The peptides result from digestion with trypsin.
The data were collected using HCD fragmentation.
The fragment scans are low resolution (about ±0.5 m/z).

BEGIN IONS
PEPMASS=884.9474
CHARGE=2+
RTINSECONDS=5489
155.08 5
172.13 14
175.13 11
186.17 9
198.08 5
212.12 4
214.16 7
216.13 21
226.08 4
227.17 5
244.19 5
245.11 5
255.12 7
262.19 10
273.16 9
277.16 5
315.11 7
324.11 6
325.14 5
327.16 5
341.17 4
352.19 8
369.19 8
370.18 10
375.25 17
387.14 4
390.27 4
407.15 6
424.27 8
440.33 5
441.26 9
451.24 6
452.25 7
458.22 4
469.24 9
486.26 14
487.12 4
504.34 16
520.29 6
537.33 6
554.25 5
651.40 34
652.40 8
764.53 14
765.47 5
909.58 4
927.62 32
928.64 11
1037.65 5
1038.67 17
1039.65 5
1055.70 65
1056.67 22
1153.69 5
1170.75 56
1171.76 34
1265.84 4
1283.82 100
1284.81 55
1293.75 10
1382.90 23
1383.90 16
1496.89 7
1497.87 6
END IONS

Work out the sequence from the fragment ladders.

Taking the precursor at m/z 884.9474 with its charge of 2+, we get a neutral mass of 1767.880 Da.

y series, reading in from the C-terminus, initial value water plus a proton (19.018):
y1 175.13: +156.11 = R
y2 262.19: +87.06 = S
y3 375.25: +113.06 = L/I
y4 504.34: +129.09 = E
y5 651.40: +147.06 = F
y6 764.53: +113.13 = L/I
y7 927.62: +163.09 = Y
y8 1055.70: +128.08 = K/Q
y9 1170.75: +115.05 = D
y10 1283.82: +113.07 = L/I
y11 1382.90: +99.08 = V
y12 1496.89: +113.99 = N
Interval from the last y ion to the full peptide (MH+): 272.00 = residues left unassigned

From the N-terminus, the b series, with one proton (1.007) as its origin:
b2 172.13: +171.12 = perhaps G + N (order unknown)
b3 273.16: +101.03 = T
b4 387.14: +113.98 = N
b5 486.26: +99.12 = V

Together the steps give [171.12 Da]TNVLD(K/Q)YLFELSR, with each open stretch written as its mass. L stands for leucine or isoleucine, which have the same mass.

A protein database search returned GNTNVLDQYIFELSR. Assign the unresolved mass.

The gap of 171.12 is GN, calculated 171.064.
Total: 1767.879 Da calculated, 1767.880 Da from the precursor.

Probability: 99%
Peaks accounted for: y1 at 175.13; y2 at 262.19; y3 at 375.25; y4 at 504.34; y5 at 651.40; y6 at 764.53; y7 at 927.62; y8 at 1055.70; y9 at 1170.75; y10 at 1283.82; y11 at 1382.90; y12 at 1496.89; b2 at 172.13; b3 at 273.16; b4 at 387.14; b5 at 486.26; y2-H2O at 244.19; y7-H2O at 909.58; y8-H2O at 1037.65; y8-NH3 at 1038.67; y9-NH3 at 1153.69; b2-NH3 at 155.08; b3-H2O at 255.12; b4-H2O at 369.19; b4-NH3 at 370.18; b5-NH3 at 469.24; a5 at 458.22; b5 13C at 487.12; y5 13C at 652.40; y6 13C at 765.47; y7 13C at 928.64; y8-NH3 13C at 1039.65; y8 13C at 1056.67; y9 13C at 1171.76; y10 13C at 1284.81; y11 13C at 1383.90; y12 13C at 1497.87